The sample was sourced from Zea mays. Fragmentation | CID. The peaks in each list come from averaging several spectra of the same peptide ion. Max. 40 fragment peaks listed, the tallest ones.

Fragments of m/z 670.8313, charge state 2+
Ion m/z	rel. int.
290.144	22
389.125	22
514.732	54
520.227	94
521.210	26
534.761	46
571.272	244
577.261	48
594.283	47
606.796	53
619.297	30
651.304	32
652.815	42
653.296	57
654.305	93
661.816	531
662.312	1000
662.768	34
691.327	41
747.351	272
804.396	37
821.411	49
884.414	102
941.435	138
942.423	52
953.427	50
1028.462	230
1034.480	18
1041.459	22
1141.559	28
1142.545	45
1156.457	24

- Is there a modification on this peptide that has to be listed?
  The answer is no.

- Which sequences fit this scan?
  1. QALSGHGAVTEDR (prob. 0.99)

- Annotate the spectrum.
  290.144 = y2, 514.732 = y10++, 520.227 = y4, 571.272 = y11++, 577.261 = b6-NH3, 594.283 = b6, 606.796 = y12++, 619.297 = y5, 651.304 = b7, 661.816 = precursor-H2O++, 662.312 = precursor-NH3++, 747.351 = y7, 804.396 = b9-NH3, 821.411 = b9, 884.414 = y8, 941.435 = y9, 942.423 = y9 isotope, 1028.462 = y10, 1034.480 = b11-NH3, 1141.559 = y11

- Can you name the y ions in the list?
  y2, y4, y5, y7, y8, y9, y10, y11 and y12.

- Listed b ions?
  b6, b7 and b9.